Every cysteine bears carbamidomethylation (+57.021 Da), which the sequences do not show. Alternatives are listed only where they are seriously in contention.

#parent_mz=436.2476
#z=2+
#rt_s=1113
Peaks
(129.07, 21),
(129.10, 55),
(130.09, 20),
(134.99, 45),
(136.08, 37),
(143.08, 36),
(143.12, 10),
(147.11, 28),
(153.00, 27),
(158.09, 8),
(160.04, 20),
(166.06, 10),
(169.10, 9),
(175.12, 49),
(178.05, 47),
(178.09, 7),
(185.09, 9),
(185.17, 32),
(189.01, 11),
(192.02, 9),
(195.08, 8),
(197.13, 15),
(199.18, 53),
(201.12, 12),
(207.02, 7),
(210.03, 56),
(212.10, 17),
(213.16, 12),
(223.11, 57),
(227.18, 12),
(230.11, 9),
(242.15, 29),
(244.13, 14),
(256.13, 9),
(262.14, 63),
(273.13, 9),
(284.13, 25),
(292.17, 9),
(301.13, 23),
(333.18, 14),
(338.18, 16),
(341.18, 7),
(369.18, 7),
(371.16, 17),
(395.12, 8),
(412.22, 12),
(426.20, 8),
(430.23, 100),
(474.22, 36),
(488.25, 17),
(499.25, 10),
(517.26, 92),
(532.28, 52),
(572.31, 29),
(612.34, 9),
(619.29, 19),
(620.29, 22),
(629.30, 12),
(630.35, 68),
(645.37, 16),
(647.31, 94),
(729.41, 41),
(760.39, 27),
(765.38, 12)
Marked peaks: y4+ 430.23, y6+ 630.35, y1-H2O+ 129.10, b3+ 242.15, y1+ 147.11, b2+ 129.07, y1-NH3+ 130.09, y4-H2O+ 412.22, y6-H2O+ 612.34
Proposed peptides:
* AGITVGPEK 90%
Modifications: none
Molecular formula: C38H66N10O13
Monoisotopic mass: 870.4811 Da
Precursor mass error: -0.5 ppm
Share of listed intensity explained: 20%
Bond coverage: 4 of 8
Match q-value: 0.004
Protein match: Isoform 4 of Protein CBFA2T2 (CBFA2T2, O43439-4)
Measured neutral mass: 870.481 Da
Residues whose order the peaks leave open: A1-G2, T4-V5, G6-E8

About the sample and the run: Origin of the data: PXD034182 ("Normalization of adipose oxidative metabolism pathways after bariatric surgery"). Species: Homo sapiens. Recorded for this sample: material: subcutaneous abdominal adipose tissue; clinical group: morbid obesity; time: baseline (at surgery). Proteolytic enzyme: trypsin. Instrument and fragmentation method: Q Exactive HF, HCD.